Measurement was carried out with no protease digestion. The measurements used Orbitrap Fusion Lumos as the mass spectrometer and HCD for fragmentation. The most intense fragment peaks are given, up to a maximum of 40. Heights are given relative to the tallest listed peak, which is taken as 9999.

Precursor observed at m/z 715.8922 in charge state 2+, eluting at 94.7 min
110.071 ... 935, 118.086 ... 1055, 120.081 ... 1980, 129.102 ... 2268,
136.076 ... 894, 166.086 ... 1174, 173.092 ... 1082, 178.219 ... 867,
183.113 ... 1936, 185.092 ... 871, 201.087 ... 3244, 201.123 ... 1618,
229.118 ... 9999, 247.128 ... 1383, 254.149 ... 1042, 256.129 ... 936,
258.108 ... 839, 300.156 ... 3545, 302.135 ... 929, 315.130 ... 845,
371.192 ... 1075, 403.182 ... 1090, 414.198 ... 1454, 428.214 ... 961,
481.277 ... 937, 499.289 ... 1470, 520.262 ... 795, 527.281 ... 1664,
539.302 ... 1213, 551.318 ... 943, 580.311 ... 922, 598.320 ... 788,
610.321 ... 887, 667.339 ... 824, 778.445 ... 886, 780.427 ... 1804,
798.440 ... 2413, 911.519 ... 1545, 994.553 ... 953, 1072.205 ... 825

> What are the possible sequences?
1) LDAAGVASLLTTAEV - near certain

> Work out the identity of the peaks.
y1 = 118.086; y2 = 247.128; y5 = 520.262; b2 = 229.118; b3 = 300.156; b4 = 371.192; b5 = 428.214; b6 = 527.281; b7 = 598.320; b9 = 798.440; b10 = 911.519; b7-H2O = 580.311; b8-H2O = 667.339; b9-H2O = 780.427; b11-H2O = 994.553; a2 = 201.123; a6 = 499.289; int TA = 173.092; int AE = 201.087; int DAA = 258.108; int TAE = 302.135; int DAAG = 315.130; int TTAE = 403.182

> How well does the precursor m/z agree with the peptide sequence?
Theoretical m/z 715.8905; mass error +2.4 ppm.

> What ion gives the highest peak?
m/z 229.118 is b2: the first 2 residues (LD), charge 1+.

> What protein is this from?
60 kDa heat shock protein, mitochondrial (HSPD1, P10809), residues 530 to 544.

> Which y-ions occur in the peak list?
y1, y2 and y5.